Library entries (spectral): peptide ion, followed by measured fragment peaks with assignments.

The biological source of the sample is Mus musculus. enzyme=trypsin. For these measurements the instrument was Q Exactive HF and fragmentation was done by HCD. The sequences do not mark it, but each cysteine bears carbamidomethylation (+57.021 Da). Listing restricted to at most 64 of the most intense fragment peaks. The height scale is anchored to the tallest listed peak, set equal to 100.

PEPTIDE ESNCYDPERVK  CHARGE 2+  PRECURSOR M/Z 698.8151
110.072 4
115.051 3
126.055 3
126.335 2
129.103 9 y1-H2O+
130.087 6 y1-NH3+
132.077 5
133.043 9 immonium C(cam)
136.076 6 immonium Y
147.113 6 y1+
171.077 5
175.119 3
178.054 3
184.072 3 internal SN-H2O
188.070 2
189.087 3 a2+
199.072 6 b2-H2O+
199.181 2
202.083 3 internal SN
211.662 3
225.098 2
226.155 2
227.103 3 internal PE
244.166 3
246.181 2 y2+
258.056 3
274.188 3
275.081 5 internal NC
295.104 5
296.107 6 internal CY-CO
303.307 3
313.114 16 b3-H2O+
324.102 3 internal CY
330.141 16
331.124 3 b3+
341.182 2
347.135 2
348.152 3
366.177 2
382.136 8
383.204 12 internal PER
402.283 9 y3+
431.155 2
439.128 9 internal CYD
445.150 2
463.160 2 a4+
473.147 9 b4-H2O+
482.273 2 internal PERV
491.155 3 b4+
500.179 5
500.282 16
531.327 3 y4+
537.807 2
591.189 2
610.367 7 y5-H2O+
611.351 9 y5-NH3+
628.379 100 y5+
696.385 2
726.380 2 y6-NH3+
743.405 14 y6+
888.469 2
906.468 13 y7+
1066.499 7 y8+
1323.097 2
How sure: 99%